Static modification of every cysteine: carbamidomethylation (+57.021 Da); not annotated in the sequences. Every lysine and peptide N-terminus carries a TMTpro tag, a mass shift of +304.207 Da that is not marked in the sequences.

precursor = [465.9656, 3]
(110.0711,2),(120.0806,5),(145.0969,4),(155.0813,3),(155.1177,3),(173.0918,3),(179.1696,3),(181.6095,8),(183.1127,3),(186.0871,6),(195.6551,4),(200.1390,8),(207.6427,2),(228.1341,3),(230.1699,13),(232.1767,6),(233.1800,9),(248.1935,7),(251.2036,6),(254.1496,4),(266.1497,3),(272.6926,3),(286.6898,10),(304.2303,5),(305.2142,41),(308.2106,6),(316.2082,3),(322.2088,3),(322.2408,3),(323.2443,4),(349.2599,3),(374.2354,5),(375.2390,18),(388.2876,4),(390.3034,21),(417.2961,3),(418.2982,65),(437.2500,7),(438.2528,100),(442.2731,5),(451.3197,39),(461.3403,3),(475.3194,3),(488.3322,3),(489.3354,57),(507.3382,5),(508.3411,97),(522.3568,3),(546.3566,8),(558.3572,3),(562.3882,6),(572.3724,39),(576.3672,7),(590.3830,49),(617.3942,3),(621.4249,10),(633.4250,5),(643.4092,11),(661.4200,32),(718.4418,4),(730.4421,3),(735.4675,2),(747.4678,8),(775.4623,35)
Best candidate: IATANLGK [99%]
Formula: C50[13C]14H112N12[15N]4O17
Bonds covered: 7 of 7
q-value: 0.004
Source protein: Transmembrane protein 214 (TMEM214, Q6NUQ4)
Protein's organism: Homo sapiens
Precursor neutral mass: 1394.875 Da
Labelled peaks:
145.0969 → AT-CO internal
155.0813 → AT-H2O internal
173.0918 → AT internal
186.0871 → AN internal
200.1390 → NL-CO internal
228.1341 → NL internal
305.2142 → whole tag
390.3034 → a1
418.2982 → b1
451.3197 → y1
461.3403 → a2
489.3354 → b2
508.3411 → y2
562.3882 → a3
572.3724 → b3-H2O
590.3830 → b3
621.4249 → y3
633.4250 → a4
643.4092 → b4-H2O
661.4200 → b4
718.4418 → y4-NH3
735.4675 → y4
747.4678 → a5
775.4623 → b5

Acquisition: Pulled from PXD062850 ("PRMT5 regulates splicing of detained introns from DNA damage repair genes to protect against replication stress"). Organism(s): Homo sapiens. Recorded for this sample: material: Merkel cell carcinoma cells. Peptides were generated by digestion with trypsin. These are HCD spectra acquired on Orbitrap Eclipse.